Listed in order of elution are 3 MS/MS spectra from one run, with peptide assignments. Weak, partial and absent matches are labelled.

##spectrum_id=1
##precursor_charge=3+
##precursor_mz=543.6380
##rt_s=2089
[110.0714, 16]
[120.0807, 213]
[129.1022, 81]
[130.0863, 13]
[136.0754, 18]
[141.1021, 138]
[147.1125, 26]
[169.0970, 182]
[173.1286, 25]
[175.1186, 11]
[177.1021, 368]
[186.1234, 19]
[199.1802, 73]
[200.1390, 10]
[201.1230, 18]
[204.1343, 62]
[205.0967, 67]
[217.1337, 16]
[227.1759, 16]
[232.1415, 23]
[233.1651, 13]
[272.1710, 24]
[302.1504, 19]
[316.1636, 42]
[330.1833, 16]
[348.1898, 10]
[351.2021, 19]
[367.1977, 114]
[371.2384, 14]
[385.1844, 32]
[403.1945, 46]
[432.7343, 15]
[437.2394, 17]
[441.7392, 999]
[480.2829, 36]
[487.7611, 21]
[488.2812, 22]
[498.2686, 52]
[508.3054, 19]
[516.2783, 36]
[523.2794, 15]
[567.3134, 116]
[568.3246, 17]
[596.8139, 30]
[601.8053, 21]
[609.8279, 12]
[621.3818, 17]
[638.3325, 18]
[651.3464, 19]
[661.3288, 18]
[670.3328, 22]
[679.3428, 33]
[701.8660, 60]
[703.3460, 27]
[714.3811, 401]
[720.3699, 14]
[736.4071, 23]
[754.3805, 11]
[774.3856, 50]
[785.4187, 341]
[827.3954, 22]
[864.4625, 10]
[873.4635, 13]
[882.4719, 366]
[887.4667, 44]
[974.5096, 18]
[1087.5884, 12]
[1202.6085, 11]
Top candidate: LISLDSLLANNKN(deam)GR (prob. 60%); else LISLDSLLANN(deam)KNGR (prob. 15%); else LISLDSLLAN(deam)NKNGR (prob. 15%)
The site of the modification is ambiguous.
Explained peaks (first sequence):
mz,ion
175.1186,y(1)
199.1802,a(2)
227.1759,b(2)
232.1415,y(2)
601.8053,y(11)++
701.8660,y(13)++
703.3460,y(6)
774.3856,y(7)
887.4667,y(8)
1087.5884,y(10)
1202.6085,y(11)

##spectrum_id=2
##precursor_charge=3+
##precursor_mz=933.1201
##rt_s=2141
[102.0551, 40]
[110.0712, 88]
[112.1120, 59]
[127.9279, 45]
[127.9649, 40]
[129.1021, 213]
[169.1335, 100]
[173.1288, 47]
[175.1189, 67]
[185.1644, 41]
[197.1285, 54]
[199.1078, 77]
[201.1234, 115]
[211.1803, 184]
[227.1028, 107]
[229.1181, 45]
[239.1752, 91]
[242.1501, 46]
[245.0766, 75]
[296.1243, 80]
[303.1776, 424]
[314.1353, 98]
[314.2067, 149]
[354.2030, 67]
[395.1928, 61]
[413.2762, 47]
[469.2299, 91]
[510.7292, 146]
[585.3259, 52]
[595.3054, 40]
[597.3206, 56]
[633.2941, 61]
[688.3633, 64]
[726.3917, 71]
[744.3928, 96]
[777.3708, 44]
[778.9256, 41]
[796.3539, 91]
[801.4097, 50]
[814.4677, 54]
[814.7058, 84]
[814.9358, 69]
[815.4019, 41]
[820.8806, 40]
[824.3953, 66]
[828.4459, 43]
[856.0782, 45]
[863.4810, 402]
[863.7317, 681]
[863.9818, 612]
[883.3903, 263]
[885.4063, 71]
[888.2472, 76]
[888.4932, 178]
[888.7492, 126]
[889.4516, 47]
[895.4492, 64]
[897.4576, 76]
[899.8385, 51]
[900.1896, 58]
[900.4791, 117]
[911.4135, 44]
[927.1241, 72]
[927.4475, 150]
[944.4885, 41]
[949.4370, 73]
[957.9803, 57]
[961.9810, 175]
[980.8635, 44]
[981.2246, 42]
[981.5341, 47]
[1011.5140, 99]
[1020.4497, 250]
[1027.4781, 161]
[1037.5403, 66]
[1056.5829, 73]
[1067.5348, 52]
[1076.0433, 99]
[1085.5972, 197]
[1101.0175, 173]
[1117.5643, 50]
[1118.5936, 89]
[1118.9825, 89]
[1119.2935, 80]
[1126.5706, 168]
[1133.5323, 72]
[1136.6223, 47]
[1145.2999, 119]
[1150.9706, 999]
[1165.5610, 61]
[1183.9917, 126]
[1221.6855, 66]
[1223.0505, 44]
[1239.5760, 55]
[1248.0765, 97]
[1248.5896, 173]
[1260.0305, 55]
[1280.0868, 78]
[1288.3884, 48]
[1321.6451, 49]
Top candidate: (+26)-VLDDKFGVEKGMMSTIHSYTNDQR (prob. 85%); else something unlisted (prob. 15%)
Explained peaks:
mz,ion
102.0551,immonium E
110.0712,immonium H
175.1189,y(1)
211.1803,a(2)
239.1752,b(2)
303.1776,y(2)
354.2030,b(3)
469.2299,b(4)
510.7292,y(8)++
597.3206,b(5)
633.2941,y(5)
726.3917,b(6)-H2O
744.3928,b(6)
796.3539,y(6)
801.4097,b(7)
824.3953,b(15)-NH3++
883.3903,y(7)
889.4516,b(16)++
900.4791,b(8)
927.4475,precursor-NH3+++
949.4370,y(16)++
957.9803,b(17)++
1011.5140,b(9)-H2O
1020.4497,y(8)
1027.4781,y(18)++
1101.0175,y(19)++
1133.5323,y(9)
1239.5760,b(22)-NH3++
1248.0765,b(22)++
1280.0868,y(22)++

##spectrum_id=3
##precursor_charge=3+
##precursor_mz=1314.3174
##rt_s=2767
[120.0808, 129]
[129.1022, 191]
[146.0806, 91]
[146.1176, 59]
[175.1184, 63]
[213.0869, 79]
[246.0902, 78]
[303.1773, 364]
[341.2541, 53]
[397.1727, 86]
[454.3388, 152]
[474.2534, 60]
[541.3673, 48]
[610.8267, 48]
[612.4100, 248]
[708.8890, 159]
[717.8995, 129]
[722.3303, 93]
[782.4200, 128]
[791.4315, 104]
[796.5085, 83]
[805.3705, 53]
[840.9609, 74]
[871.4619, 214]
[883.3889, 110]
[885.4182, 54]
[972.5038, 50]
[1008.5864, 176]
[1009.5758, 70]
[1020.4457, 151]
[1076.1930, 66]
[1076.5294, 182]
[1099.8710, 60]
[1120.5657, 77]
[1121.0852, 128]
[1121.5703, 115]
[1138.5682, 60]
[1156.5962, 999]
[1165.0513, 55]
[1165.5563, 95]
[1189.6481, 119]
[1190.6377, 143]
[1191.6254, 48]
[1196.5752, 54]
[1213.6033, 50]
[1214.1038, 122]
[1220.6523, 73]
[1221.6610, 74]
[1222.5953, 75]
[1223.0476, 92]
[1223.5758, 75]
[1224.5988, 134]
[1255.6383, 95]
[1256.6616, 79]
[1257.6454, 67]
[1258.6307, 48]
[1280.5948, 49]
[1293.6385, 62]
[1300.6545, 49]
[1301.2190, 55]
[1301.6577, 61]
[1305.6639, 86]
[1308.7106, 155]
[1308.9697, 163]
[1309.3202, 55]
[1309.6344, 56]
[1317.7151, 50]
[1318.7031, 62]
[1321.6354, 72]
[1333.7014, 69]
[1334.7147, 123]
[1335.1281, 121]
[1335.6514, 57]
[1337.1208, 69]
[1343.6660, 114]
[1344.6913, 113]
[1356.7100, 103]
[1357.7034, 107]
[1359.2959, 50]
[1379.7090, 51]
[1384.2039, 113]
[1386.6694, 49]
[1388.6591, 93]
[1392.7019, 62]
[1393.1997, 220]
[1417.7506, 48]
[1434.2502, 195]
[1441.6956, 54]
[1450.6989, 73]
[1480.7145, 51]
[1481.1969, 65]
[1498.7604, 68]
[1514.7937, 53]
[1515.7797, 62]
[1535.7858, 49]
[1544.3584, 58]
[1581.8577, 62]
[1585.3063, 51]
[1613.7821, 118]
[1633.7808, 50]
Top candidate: MNISVLDRFLKYVSVGSQSDADSATVPSTPGQTELAR at M+1 (prob. 45%); else MNISVLDRFLKYVSVGSQ(deam)SDADSATVPSTPGQTELAR (prob. 20%); else MN(deam)ISVLDRFLKYVSVGSQSDADSATVPSTPGQTELAR (prob. 10%); else something unlisted (prob. 25%)
Explained peaks (first sequence):
mz,ion
120.0808,immonium F
175.1184,y(1)
246.0902,b(2)
871.4619,y(8)
972.5038,y(9)
1120.5657,b(20)++
1138.5682,y(11)-H2O
1156.5962,y(11)
1189.6481,b(10)
1213.6033,b(22)++
1214.1038,b(22)++ isotope
1317.7151,b(11)
1356.7100,y(13)
1357.7034,y(13) isotope
1384.2039,b(26)-NH3++
1392.7019,b(26)++
1393.1997,b(26)++ isotope
1514.7937,y(15)

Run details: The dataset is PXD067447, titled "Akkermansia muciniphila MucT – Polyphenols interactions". This sample is of Akkermansia muciniphila ATCC BAA-835 origin. The sample: strain: MucT (ATCC BAA-835); material: cells; medium: basal medium; treatment: vehicle control; time: 21 h. Proteins were digested with trypsin. Mass spectrometer: Orbitrap Exploris 480. Fragmentation method: HCD.